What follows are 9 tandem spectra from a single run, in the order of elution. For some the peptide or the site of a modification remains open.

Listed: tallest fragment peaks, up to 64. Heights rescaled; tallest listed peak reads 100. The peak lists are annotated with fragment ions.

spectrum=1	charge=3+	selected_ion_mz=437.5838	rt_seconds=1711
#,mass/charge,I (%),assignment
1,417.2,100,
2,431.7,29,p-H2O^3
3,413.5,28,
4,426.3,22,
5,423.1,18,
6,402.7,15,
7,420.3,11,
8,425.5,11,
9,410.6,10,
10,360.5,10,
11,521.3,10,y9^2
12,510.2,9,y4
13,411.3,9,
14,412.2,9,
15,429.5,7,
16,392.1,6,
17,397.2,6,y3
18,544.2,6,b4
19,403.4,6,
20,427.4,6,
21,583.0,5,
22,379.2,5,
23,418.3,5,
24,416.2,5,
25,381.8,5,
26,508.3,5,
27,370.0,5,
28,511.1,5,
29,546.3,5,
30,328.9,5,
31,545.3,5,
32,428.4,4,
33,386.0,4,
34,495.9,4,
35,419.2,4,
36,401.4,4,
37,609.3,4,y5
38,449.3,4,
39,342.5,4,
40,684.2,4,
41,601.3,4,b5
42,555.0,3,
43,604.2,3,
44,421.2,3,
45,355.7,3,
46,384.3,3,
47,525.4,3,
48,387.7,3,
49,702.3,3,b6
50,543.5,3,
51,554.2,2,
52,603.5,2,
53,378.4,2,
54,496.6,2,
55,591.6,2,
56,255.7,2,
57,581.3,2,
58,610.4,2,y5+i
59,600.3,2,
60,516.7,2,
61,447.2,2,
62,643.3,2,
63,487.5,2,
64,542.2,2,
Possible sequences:
1) [Carbamidomethyl]-RGLC[Carbamidomethyl]GTVLIHK 60%

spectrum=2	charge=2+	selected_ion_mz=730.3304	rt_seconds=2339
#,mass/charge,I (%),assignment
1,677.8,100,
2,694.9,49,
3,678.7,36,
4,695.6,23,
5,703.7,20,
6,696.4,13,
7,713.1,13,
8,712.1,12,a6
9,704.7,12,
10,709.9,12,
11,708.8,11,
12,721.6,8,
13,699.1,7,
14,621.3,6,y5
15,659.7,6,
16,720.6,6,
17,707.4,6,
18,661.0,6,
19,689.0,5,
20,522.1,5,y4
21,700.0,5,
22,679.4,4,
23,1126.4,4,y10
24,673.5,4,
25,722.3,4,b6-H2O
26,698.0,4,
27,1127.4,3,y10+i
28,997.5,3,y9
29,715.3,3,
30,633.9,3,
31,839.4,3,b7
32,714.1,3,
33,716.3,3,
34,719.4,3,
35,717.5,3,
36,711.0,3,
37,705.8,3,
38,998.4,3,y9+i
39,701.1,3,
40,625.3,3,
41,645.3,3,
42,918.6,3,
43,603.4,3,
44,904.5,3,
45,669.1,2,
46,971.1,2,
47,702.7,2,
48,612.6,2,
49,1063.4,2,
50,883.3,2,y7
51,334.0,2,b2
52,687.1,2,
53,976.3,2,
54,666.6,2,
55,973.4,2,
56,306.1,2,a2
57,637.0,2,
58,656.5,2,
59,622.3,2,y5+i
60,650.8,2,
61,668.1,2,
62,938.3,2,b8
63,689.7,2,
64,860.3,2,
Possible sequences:
1) [Carbamidomethyl]-FEEGGYVVC[Carbamidomethyl]NTK 40%

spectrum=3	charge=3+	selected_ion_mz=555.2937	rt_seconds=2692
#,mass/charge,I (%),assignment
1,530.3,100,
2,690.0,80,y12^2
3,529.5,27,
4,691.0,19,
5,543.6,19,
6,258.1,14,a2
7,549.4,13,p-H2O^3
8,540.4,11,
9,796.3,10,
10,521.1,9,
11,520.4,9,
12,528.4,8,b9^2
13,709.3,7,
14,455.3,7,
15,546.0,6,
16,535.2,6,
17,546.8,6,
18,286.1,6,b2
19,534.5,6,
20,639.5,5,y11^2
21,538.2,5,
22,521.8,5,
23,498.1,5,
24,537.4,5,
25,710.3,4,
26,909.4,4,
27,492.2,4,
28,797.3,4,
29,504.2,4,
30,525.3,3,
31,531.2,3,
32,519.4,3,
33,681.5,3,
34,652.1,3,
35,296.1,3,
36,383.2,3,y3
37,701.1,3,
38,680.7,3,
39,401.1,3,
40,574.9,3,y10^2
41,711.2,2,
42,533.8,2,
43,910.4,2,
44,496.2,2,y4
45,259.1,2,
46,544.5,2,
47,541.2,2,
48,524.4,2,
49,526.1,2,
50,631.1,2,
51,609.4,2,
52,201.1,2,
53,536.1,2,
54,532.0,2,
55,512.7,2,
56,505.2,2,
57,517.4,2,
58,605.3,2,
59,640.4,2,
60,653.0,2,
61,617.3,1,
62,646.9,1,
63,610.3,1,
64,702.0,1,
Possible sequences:
1) [Carbamidomethyl]-DLTEDHSSLLLHVK 60%
2) D[Carbamidomethyl]LTEDHSSLLLHVK 10%
These differ only in where the modification sits.

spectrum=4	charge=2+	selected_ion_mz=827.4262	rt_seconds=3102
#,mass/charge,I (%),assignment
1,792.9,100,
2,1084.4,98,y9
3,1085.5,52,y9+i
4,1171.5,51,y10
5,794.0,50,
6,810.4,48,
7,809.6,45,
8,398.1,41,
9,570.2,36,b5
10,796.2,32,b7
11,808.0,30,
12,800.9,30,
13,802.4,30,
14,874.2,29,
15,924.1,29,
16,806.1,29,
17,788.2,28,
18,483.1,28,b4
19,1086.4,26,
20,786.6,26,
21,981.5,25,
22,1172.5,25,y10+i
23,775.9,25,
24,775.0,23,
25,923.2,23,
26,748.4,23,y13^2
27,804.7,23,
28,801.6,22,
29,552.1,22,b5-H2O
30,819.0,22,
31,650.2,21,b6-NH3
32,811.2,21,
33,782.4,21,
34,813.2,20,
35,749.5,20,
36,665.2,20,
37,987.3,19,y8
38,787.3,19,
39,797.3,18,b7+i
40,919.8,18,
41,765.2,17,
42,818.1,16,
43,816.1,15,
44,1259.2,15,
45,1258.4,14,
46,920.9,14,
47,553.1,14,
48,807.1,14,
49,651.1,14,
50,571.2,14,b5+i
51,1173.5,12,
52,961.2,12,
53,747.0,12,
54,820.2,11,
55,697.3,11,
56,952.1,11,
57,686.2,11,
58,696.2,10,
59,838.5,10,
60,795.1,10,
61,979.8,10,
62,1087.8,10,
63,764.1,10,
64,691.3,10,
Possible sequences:
1) [Carbamidomethyl]-TPNLSPEEEQLALR 30%

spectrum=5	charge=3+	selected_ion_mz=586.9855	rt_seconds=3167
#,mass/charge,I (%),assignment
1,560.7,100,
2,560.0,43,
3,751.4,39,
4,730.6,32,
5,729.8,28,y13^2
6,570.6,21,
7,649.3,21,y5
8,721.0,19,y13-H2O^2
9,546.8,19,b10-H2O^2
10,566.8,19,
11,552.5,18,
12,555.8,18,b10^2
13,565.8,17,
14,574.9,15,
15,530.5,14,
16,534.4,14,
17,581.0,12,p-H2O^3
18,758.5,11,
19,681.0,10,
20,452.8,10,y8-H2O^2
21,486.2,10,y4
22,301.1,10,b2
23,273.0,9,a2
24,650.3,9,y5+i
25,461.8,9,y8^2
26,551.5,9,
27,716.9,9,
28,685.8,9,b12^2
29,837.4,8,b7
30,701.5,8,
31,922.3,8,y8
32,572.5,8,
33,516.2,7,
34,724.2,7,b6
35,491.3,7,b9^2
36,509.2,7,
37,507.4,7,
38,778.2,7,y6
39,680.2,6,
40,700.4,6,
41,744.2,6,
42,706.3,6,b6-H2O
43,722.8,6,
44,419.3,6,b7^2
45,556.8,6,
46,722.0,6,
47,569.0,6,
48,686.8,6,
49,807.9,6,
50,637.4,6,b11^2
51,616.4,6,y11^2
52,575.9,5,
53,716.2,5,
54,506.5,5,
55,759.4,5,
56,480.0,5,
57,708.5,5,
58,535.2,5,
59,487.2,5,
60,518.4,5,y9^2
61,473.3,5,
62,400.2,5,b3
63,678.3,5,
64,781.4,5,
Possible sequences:
1) [Carbamidomethyl]-GWVKPVIGSEYPLEK 60%

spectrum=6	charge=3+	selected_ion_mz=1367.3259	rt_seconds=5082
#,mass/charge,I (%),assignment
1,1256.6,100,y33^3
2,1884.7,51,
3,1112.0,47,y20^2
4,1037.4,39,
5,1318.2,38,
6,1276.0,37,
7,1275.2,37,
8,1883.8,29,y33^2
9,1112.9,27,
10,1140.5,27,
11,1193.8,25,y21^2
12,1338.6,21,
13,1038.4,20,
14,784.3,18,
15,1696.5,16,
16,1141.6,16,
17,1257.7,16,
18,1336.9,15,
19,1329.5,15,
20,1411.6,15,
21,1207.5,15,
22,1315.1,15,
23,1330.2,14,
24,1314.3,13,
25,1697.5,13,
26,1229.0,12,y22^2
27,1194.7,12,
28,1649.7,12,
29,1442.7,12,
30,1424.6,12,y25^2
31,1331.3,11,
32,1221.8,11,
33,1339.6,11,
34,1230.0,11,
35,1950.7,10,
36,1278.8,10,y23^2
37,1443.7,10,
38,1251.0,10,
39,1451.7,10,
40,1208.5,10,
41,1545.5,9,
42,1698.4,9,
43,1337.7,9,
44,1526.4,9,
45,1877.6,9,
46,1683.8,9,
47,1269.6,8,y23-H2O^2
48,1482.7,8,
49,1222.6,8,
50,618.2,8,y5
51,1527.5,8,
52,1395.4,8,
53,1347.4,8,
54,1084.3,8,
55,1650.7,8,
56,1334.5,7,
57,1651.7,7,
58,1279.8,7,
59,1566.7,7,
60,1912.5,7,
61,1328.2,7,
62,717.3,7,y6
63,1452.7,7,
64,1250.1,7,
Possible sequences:
1) [Carbamidomethyl]-LYPSESYLQNYEVAYPDC[Carbamidomethyl]SPVHLISEASLVDLNTR 35%

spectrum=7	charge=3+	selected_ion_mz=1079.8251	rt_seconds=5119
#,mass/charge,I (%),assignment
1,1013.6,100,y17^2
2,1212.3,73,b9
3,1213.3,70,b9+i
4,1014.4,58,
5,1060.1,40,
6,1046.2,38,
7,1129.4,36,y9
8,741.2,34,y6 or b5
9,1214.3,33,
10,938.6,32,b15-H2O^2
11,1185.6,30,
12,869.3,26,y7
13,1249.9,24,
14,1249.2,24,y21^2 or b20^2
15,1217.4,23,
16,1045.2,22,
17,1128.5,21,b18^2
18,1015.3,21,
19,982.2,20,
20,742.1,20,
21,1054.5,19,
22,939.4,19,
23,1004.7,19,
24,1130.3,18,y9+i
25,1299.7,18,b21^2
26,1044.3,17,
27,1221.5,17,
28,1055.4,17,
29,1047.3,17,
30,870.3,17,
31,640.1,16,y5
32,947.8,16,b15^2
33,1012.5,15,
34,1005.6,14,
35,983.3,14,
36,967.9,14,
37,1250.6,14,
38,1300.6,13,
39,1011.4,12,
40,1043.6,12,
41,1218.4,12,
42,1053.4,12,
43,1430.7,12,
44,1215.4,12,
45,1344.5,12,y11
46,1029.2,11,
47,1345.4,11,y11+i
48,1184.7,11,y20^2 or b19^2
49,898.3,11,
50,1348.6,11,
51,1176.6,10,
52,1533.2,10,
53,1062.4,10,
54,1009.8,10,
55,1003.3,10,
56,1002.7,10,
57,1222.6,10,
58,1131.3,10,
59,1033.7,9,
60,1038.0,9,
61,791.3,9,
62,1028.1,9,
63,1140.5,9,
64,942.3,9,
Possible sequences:
1) [Carbamidomethyl]-YC[Carbamidomethyl]GFREDNIPQLEDVSQFLQTC[Carbamidomethyl]TGFR 30%

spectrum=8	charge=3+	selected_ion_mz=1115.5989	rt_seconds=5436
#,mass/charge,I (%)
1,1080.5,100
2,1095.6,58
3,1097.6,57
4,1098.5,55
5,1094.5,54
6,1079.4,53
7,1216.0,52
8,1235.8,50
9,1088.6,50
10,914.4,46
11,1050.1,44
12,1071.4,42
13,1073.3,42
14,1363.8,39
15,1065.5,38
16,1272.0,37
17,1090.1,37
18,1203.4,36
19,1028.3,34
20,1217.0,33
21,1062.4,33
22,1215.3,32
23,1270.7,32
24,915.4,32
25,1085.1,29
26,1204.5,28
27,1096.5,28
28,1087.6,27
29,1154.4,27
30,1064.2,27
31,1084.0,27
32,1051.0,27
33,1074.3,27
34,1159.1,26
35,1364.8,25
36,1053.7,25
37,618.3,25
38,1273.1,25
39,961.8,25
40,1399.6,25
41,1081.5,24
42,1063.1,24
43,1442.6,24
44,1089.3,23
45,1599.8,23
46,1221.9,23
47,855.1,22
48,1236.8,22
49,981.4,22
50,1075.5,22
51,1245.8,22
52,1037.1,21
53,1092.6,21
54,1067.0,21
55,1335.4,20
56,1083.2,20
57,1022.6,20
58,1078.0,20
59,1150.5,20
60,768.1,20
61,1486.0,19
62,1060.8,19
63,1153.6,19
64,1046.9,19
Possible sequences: unassigned

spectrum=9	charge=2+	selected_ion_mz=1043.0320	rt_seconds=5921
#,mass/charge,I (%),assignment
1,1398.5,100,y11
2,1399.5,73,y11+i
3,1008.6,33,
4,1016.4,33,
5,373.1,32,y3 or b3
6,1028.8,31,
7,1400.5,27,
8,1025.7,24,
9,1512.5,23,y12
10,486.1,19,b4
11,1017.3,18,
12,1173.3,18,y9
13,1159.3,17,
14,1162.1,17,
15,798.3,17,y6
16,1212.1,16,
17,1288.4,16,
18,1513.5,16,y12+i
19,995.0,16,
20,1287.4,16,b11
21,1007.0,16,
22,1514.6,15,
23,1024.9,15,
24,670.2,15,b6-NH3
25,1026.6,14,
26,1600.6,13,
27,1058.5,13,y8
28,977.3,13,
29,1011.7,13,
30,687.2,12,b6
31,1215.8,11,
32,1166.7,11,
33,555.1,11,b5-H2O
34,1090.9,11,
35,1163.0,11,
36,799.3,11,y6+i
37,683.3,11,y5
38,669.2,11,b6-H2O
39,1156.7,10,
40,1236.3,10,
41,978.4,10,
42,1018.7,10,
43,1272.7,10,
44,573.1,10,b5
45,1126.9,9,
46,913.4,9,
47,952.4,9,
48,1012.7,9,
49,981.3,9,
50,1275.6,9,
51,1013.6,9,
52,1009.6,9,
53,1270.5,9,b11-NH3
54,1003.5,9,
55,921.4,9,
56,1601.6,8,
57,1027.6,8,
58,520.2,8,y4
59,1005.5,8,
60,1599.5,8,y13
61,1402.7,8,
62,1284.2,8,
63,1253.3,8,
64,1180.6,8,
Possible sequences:
1) [Carbamidomethyl]-SLDLSNPQDFIDYFLIK 60%
2) SLD[Carbamidomethyl]LSNPQDFIDYFLIK 5%
These differ only in where the modification sits.

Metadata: Recorded for this sample: material: liver. The peptides come from proteins digested with trypsin. The technique used to fragment the peptides was CID. MS2 resolution: low (0.5 m/z tolerance).